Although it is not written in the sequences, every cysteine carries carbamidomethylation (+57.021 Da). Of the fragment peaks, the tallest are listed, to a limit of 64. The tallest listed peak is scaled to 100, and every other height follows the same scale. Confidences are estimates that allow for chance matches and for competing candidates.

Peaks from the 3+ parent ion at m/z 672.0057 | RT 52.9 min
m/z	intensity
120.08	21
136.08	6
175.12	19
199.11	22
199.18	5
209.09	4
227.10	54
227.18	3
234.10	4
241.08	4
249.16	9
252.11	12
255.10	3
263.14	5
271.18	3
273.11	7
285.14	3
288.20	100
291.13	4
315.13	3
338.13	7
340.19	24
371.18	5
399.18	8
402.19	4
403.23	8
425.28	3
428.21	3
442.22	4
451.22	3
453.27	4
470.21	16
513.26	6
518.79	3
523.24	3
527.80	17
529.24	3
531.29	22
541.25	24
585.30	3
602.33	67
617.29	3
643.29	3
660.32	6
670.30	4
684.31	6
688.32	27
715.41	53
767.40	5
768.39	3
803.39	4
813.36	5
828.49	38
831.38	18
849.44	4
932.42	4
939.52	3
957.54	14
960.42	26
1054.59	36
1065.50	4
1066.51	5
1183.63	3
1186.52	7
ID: GGHFAAFE[Methyl]EPELLAQDIR (prob. 90%)
Modified residues: methylation on E8 | Molecular formula: C91H136N24O28 | Theoretical neutral mass: 2012.9956 Da | Error: -0.2 ppm | Explained intensity: 90% | Protein: Epoxide hydrolase 1 (EPHX1, P07099) | Position in protein: 429-446 | Observed mass: 2012.995 Da | Residues the ladder does not order: G1-H3
Ion assignments:
m/z 175.12: y1
m/z 288.20: y2
m/z 403.23: y3
m/z 531.29: y4
m/z 602.33: y5
m/z 715.41: y6
m/z 828.49: y7
m/z 957.54: y8
m/z 1054.59: y9
m/z 527.80: y9^2
m/z 1183.63: y10
m/z 252.11: b3
m/z 399.18: b4
m/z 470.21: b5
m/z 541.25: b6
m/z 688.32: b7
m/z 831.38: b8
m/z 960.42: b9
m/z 529.24: b10^2
m/z 1186.52: b11
m/z 271.18: y2-NH3
m/z 585.30: y5-NH3
m/z 939.52: y8-H2O
m/z 518.79: y9-H2O^2
m/z 234.10: b3-H2O
m/z 523.24: b6-H2O
m/z 371.18: a4
m/z 442.22: a5
m/z 513.26: a6
m/z 660.32: a7
m/z 803.39: a8
m/z 932.42: a9
m/z 199.11: internal EP-CO
m/z 199.18: internal LL-CO
m/z 209.09: internal EP-H2O
m/z 227.10: internal EP
m/z 227.18: internal LL
m/z 255.10: internal E[Methyl]E-H2O
m/z 263.14: internal FE[Methyl]-CO
m/z 273.11: internal E[Methyl]E
m/z 285.14: internal HF
m/z 291.13: internal FE[Methyl]
m/z 315.13: internal AQD
m/z 340.19: internal PEL
m/z 428.21: internal LAQD
m/z 453.27: internal PELL
m/z 120.08: immonium F

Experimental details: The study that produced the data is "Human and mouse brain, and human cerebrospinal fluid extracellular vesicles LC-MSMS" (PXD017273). Species listed for the study: Homo sapiens and Mus musculus. The study develops and quality-controls protocols for separating extracellular vesicles from human and mouse brain tissue and from human cerebrospinal fluid, characterising them biophysically and by proteomics. This deposited run covers the proteome of extracellular vesicles isolated from human cerebrospinal fluid. Conditions of this sample: material: cerebrospinal fluid extracellular vesicles; extract: phosphatidylserine affinity capture (MagCapture), in-gel digestion. Enzyme: trypsin. The instrument in this experiment was Q Exactive HF; ions were fragmented by HCD.